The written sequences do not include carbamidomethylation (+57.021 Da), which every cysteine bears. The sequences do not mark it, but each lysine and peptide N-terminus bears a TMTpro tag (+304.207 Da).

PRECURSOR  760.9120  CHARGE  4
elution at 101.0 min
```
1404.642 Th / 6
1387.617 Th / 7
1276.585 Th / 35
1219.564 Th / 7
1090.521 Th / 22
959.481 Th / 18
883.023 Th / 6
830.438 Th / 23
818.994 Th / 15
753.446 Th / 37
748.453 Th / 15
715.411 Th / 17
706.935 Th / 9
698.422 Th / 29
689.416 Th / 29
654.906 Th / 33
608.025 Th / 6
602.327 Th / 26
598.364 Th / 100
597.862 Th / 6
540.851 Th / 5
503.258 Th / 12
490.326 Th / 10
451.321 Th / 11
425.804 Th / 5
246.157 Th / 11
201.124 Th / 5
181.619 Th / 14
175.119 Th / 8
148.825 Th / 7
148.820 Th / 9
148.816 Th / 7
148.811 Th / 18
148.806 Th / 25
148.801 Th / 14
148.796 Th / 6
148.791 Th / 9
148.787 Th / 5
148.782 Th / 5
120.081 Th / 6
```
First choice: KLETDISQIQGEMEDIVQEAR (prob. 99%)
Modified residues: only the fixed ones
Chemical formula: C117[13C]14H220N30[15N]4O45S
Theoretical neutral mass: 3039.6044 Da
Mass error: +4.8 ppm
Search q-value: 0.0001
Explained peaks:
- 598.364: b5++
- 753.446: b8-H2O++
- 1276.585: y11
- 654.906: b6++
- 698.422: b7++
- 689.416: b7-H2O++
- 602.327: y5
- 830.438: y7
- 1090.521: y9
- 959.481: y8
- 715.411: y6
- 818.994: b9++
- 503.258: y4
- 246.157: y2
- 490.326: b3++
- 175.119: y1
- 1387.617: y12-NH3
- 1219.564: y10
- 1404.642: y12
- 883.023: b10++
- 540.851: b4++
- 425.804: b2++
- 201.124: int IS

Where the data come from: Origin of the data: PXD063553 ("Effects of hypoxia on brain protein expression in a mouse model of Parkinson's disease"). Species of origin: Mus musculus. The study tests whether chronic continuous hypoxia (11% oxygen) prevents neurodegeneration in a mouse Parkinson's disease model made by intrastriatal injection of alpha-synuclein preformed fibrils, with alpha-synuclein monomer as the control. Substantia nigra proteomes and phosphoproteomes from four groups (monomer or fibril injection, each under normoxia or hypoxia) were quantified by TMTpro multiplexing. Conditions of this sample: strain: C57BL/6J; material: substantia nigra; extract: phosphopeptide enrichment (Fe-NTA); method: TMTpro multiplex, Orbitrap LC-MS/MS; mixed conditions: alpha-synuclein monomer or preformed fibril injection, normoxia (21% oxygen) or hypoxia (11% oxygen). The proteins were cleaved with trypsin. Acquired with HCD fragmentation.